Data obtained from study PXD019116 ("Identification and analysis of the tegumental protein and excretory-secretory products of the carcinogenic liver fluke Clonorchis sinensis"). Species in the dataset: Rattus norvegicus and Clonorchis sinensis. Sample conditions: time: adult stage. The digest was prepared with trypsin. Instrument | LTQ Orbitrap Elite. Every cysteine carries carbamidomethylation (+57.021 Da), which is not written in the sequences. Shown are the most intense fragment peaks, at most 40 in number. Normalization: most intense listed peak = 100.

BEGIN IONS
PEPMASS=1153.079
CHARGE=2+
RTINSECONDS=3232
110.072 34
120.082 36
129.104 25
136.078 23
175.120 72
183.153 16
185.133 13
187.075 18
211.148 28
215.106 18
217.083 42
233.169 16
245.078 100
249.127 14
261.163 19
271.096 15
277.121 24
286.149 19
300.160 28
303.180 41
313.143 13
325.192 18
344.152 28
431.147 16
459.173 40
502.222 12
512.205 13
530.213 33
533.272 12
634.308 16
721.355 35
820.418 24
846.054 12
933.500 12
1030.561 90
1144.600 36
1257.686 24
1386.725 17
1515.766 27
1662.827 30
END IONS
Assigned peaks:
m/z 120.082: imm(F)
m/z 175.120: y1
m/z 217.083: a2
m/z 245.078: b2
m/z 261.163: internal-LF
m/z 277.121: internal-FE
m/z 286.149: y2-17
m/z 303.180: y2
m/z 344.152: b3
m/z 459.173: b4
m/z 512.205: b5-18
m/z 530.213: b5
m/z 533.272: y4
m/z 634.308: y5
m/z 721.355: y6
m/z 820.418: y7
m/z 933.500: y8
m/z 1030.561: y9
m/z 1144.600: y10
m/z 1257.686: y11
m/z 1386.725: y12
m/z 1515.766: y13
m/z 1662.827: y14
Potential peptides:
1) DEVDALFEELNPLVSTTEQR - 0.99
Share of listed intensity explained: 71%
Backbone bonds with an ion: 17 of 19
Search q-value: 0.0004
Taxon: Clonorchis sinensis
Precursor neutral mass: 2304.143 Da